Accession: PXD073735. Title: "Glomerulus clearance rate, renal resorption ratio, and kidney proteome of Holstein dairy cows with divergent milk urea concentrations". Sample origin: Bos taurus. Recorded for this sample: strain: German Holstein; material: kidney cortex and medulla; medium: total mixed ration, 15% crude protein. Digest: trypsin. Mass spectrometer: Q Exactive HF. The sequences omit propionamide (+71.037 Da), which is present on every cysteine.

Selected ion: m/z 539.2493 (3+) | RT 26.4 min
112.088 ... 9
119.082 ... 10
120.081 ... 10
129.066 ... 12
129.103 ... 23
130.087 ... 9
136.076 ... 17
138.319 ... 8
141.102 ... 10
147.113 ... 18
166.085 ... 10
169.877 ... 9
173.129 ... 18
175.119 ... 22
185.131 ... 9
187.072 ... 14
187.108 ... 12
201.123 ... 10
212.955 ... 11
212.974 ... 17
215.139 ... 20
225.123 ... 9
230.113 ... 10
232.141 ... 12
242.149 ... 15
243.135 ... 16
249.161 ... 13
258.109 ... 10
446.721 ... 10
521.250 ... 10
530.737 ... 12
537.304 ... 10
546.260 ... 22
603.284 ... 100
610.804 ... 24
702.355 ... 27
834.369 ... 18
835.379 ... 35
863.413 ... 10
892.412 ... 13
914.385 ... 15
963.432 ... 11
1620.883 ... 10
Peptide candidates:
#1 QELGGDGEQVGGQEGR	0.90
Modifications: none | Calculated mass: 1614.7234 Da | Error: +1.7 ppm | Intensity explained: 33% | Backbone bonds with an ion: 6 of 15 | Protein: A-kinase anchoring protein 12 (AKAP12, A0A3Q1MSB2) | Position in protein: 1472-1487 | Neutral mass: 1614.726 Da | Order not shown by the fragments: Q1-E2, L3-Q9, G12-E14
Peaks accounted for: 603.284: y6; 702.355: y7; 175.119: y1; 546.260: y5; 914.385: b9; 232.141: y2; 258.109: b2; 230.113: a2; 112.088: imm. R-NH3